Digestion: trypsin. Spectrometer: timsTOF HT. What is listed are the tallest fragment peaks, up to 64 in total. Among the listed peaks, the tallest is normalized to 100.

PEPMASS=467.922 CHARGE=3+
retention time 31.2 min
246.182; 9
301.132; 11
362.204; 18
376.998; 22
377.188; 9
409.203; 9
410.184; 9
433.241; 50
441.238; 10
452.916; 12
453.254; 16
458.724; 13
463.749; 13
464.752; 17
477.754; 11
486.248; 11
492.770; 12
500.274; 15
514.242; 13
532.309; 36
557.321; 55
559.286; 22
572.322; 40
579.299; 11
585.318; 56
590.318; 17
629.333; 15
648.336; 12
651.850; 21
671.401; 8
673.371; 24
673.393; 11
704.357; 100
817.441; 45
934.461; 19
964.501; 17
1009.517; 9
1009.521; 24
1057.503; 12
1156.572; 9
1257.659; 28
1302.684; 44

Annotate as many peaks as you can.
- 704.357: y7
- 585.318: b4
- 557.321: a4
- 817.441: y8
- 1302.684: y11
- 1009.521: b9-18
- 559.286: y10(2+)
- 651.850: y11(2+)
- 590.318: y5
- 629.333: y6-18
- 463.749: b8(2+)
- 301.132: int YH
- 486.248: int K[Carbamidomethyl]YH
- 477.754: y9(2+)
- 246.182: y2
- 1156.572: b10

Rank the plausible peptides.
VK[Carbamidomethyl]YHLGGNTEVK [85%]

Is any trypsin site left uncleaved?
No missed cleavages.